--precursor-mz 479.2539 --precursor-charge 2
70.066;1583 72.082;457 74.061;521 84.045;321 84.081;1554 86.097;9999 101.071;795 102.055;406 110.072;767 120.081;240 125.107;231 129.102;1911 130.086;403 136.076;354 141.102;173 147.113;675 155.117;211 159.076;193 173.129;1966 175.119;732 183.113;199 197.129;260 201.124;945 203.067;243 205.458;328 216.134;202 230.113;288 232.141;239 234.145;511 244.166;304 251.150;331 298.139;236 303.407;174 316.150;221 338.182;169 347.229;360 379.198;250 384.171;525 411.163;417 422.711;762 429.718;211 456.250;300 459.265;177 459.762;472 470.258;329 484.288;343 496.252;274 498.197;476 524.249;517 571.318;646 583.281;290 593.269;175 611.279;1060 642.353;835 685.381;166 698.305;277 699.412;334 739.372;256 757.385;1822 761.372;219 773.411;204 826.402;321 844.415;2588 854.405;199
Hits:
1) LSDASHLSK [99%]
PTMs: none; Calculated monoisotopic mass: 956.4927 Da; Precursor error: +0.6 ppm; Bond coverage: 8 of 8; Species: Homo sapiens; Observed mass: 956.493 Da; Order taken from the database: none
Fragment ions: 84.081: immonium K-NH3, 86.097: immonium L/I, 110.072: immonium H, 129.102: y1-H2O, 130.086: y1-NH3, 147.113: y1, 159.076: int(AS), 173.129: a2, 183.113: b2-H2O, 201.124: b2, 203.067: int(SD), 216.134: y2-H2O, 234.145: y2, 251.150: int(HL), 298.139: b3-H2O, 316.150: b3, 338.182: int(SHL), 347.229: y3, 379.198: y7^2, 411.163: int(DASH), 422.711: y8^2, 484.288: y4, 571.318: y5, 583.281: a6, 593.269: b6-H2O, 611.279: b6, 642.353: y6, 739.372: y7-H2O, 757.385: y7, 826.402: y8-H2O, 844.415: y8

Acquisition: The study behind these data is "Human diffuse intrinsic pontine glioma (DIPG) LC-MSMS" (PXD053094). Sample from Homo sapiens. Sample conditions: material: anti-Flag immunoprecipitate from whole-cell lysate; extract: Flag affinity pull-down, SDS-PAGE gel bands. Proteins were subjected to digestion with trypsin. Fragment spectra were generated by HCD and measured on Q Exactive HF.